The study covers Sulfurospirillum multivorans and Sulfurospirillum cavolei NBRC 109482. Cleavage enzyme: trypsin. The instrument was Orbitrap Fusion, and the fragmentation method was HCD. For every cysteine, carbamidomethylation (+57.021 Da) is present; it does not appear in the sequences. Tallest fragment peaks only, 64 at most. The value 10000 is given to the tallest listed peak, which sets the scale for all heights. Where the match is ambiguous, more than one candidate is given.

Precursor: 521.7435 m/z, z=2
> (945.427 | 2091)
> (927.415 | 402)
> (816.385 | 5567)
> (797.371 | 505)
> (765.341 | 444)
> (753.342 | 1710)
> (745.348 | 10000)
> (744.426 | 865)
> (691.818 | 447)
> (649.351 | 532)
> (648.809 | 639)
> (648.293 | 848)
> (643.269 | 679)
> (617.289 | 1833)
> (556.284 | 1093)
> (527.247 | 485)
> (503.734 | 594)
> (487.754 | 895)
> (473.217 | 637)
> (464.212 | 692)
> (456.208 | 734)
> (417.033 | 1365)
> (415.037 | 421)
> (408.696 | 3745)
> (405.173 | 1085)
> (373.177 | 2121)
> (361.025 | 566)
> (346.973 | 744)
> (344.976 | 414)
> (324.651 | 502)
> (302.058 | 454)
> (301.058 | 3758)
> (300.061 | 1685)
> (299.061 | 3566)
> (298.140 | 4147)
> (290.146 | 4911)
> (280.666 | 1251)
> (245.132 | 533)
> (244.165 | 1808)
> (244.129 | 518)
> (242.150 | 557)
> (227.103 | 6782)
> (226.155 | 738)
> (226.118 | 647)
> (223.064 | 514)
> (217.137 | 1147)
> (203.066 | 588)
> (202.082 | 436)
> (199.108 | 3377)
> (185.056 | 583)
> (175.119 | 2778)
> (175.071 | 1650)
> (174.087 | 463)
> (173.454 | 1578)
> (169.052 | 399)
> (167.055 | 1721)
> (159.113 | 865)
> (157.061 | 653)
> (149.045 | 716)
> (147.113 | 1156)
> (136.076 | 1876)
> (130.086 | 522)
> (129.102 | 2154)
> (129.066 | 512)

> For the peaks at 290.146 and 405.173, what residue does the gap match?
The separation is 115.027, consistent with aspartate (D) at residue mass 115.027.

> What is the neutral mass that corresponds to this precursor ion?
1041.472 Da [(m/z − 1.00728) × 2].

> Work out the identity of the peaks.
y1 +R 175.119, y2 +D 290.146, y3 +D 405.173, y5 +KD 648.293, y5^2 324.651, y6 +P 745.348, y6^2 373.177, y7 +A 816.385, y7^2 408.696, y8 +E 945.427, y8^2 473.217, b2 +PE 227.103, b3 +A 298.140, b7 753.342, y8-H2O 927.415, y8-H2O^2 464.212, a2 199.108, PK internal 226.155, KD internal 244.129, PKDD internal 456.208

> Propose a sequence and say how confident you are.
PEAPKDDDR - 99%

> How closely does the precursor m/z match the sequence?
A theoretical m/z of 521.7436 puts the error at -0.2 ppm.

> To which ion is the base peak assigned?
m/z 745.348 corresponds to y6, i.e. the last 6 residues (PKDDDR), charge 1+.

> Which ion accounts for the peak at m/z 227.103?
m/z 227.103 is assigned as b2, that is, the first 2 residues (PE), charge 1+.

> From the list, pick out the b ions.
b2, b3 and b7.